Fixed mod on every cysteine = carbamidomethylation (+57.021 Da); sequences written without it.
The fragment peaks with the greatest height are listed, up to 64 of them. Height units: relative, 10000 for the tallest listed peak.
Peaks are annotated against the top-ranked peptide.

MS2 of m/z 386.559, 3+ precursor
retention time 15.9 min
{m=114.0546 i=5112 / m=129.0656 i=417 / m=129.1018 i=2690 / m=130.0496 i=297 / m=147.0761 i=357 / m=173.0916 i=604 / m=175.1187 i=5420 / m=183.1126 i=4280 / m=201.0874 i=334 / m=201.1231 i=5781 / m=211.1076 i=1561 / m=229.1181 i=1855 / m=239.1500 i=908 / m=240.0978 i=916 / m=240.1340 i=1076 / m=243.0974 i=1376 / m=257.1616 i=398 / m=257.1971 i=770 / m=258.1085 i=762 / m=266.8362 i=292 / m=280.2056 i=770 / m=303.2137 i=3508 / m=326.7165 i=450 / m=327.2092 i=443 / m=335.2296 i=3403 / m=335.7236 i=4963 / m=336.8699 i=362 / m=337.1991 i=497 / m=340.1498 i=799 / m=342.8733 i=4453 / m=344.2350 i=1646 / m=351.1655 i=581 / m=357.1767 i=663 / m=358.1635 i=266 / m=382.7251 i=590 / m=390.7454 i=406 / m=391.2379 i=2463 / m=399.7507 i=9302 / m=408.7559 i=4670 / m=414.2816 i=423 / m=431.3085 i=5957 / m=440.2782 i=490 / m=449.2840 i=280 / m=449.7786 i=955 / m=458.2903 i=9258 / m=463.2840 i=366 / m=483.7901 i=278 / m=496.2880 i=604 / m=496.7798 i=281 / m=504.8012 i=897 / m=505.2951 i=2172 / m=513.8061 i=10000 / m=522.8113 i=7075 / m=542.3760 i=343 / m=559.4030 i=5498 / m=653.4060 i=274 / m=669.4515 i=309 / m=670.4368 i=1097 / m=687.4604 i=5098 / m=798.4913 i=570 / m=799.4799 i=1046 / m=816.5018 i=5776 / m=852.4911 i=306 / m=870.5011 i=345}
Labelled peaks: {"y1": 175.1187, "y2": 303.2137, "y3": 431.3085, "y4": 559.4030, "y4^2+": 280.2056, "y5": 687.4604, "y5^2+": 344.2350, "y6": 816.5018, "y6^2+": 408.7559, "y7^2+": 458.2903, "y8^2+": 522.8113, "b1": 114.0546, "b2": 243.0974, "y3-NH3": 414.2816, "y4-NH3": 542.3760, "y5-NH3": 670.4368, "y5-NH3^2+": 335.7236, "y6-H2O": 798.4913, "y6-NH3": 799.4799, "y6-H2O^2+": 399.7507, "y7-H2O^2+": 449.2840, "y7-NH3^2+": 449.7786, "y8-H2O^2+": 513.8061, "int EV-CO": 201.1231, "int EV-H2O": 211.1076, "int EV": 229.1181, "int EQ-H2O": 240.0978, "int QK": 257.1616, "int KK": 257.1971, "int EQ": 258.1085, "int EVE-H2O": 340.1498, "int VEQ": 357.1767, "int EVE": 358.1635}
Potential peptides: {"[Acetyl]-AEVEQKKKR": "secure"}
Mods: acetylation on the N-terminus; Elemental formula: C49H88N16O16; Monoisotopic mass: 1156.6564 Da; Protein match: Small ribosomal subunit protein uS19 (RPS15, P62841); Residues: 2-10; Neutral mass: 1156.655 Da; Residues whose order the peaks leave open: none

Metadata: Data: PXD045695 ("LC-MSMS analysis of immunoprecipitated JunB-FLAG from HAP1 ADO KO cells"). This one is from Homo sapiens. Experimental condition: strain: HAP1; material: cells; genotype: ADO knockout, transfected with JUNB-FLAG plasmid; health: chronic myelogenous leukemia derived cell line; treatment: non-targeting control siRNA; dose: 25 nM siRNA; medium: IMDM; extract: JUNB-FLAG immunoprecipitation (Flag-Trap), Arg-C digest. Instrument: Orbitrap Eclipse; fragmentation: HCD.